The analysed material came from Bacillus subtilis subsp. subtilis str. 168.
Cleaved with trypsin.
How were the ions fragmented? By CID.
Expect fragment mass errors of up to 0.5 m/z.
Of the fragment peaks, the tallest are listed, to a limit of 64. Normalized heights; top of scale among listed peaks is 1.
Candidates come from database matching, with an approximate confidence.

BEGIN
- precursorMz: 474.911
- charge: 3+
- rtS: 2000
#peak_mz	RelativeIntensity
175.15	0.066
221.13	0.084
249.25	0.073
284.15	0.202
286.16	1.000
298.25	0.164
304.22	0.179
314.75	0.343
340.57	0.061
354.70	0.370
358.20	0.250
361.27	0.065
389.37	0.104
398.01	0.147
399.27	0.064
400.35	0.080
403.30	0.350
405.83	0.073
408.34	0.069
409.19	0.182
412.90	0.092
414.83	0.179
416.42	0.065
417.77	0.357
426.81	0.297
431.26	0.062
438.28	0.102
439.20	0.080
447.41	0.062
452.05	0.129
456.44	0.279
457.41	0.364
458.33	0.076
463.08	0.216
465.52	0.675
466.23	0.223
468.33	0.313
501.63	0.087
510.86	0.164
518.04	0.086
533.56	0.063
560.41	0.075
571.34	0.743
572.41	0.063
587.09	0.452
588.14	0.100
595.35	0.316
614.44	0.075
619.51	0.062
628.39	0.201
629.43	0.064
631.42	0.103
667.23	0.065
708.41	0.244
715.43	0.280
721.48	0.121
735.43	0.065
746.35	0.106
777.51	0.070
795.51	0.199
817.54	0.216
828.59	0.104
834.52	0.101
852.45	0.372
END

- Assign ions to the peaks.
  175.15 y1 +R | 304.22 y2 +E | 403.30 y3 +V | 571.34 y5 +PA | 628.39 y6 +G | 314.75 y6(2+) | 715.43 y7 +S | 358.20 y7(2+) | 828.59 y8 +L | 414.83 y8(2+) | 399.27 b3 +C(+57.02)TH | 595.35 b5 +PV | 298.25 b5(2+) | 708.41 b6 +L | 354.70 b6(2+) | 795.51 b7 +S | 852.45 b8 +G | 426.81 b8(2+) | 510.86 b10(2+) +PA | 560.41 b11(2+) +V | 405.83 y8-H2O(2+) | 777.51 b7-H2O | 389.37 b7-H2O(2+) | 417.77 b8-H2O(2+) | 466.23 b9-H2O(2+) | 286.16 y5(2+) or y2-H2O | 629.43 y6 M+1

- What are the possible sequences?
    C(+57.02)THPVLSGPAVER, probability 99%

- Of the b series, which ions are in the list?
  b3, b5, b6, b7, b8, b10 and b11.